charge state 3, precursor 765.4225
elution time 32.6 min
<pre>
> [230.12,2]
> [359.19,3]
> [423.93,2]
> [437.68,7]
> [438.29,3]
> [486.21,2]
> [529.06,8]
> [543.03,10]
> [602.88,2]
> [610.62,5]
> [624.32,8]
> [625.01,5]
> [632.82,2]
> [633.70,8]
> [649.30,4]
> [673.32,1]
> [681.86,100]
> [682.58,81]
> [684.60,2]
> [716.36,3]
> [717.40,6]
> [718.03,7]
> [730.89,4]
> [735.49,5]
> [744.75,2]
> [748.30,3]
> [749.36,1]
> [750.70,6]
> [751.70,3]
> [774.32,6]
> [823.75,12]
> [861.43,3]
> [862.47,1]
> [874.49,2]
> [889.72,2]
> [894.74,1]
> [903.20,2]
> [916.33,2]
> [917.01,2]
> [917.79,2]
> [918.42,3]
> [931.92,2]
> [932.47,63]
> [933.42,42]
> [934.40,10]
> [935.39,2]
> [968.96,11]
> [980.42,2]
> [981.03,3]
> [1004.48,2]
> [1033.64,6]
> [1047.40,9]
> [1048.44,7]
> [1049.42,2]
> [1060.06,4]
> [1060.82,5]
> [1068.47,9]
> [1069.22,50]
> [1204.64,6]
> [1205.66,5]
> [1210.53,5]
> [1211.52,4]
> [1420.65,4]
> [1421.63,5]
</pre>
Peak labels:
b8^2+: 681.86
y7: 932.47
y7 isotope: 933.42
b11^2+: 823.75
y14^2+: 968.96
b6^2+: 543.03
y8: 1047.40
b7^2+: 624.32
y8 isotope: 1048.44
b9^2+: 717.40
b14^2+: 1060.82
y9: 1210.53
y11: 1420.65
y4: 649.30
y9 isotope: 1211.52
y6: 861.43
b1: 359.19
y5: 748.30
b4: 874.49
y12^2+: 889.72
y5 isotope: 749.36
y6 isotope: 862.47
Candidates:
* [TMT6plex]-ETGK[TMT6plex]PIYN[Deamidated]AIVWQC[Carbamidomethyl]R: high
Mods: a TMT 6/10/11-plex tag on the N-terminus, a TMT 6/10/11-plex tag on K4, deamidation on N8 and carbamidomethylation on C14
Monoisotopic mass: 2293.2295 Da
Mass error: +7.1 ppm
Explained intensity: 52%
Bonds covered: 10 of 14
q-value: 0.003
From protein: Glycerol kinase (glpK, P0A6F4)
Residues: 93-107

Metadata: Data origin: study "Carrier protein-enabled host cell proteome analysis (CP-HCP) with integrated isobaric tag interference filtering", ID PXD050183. The sample was sourced from Escherichia coli. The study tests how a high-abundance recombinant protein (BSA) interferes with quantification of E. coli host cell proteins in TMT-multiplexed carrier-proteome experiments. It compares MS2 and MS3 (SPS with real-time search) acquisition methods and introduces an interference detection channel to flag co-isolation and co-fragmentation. Conditions of this sample: strain: DH5-alpha; material: cell lysate digest; medium: LB broth. Proteolytic enzyme: trypsin. Spectra were recorded on Orbitrap Fusion using CID fragmentation. Fragment masses are of low resolution, good to about 0.5 m/z.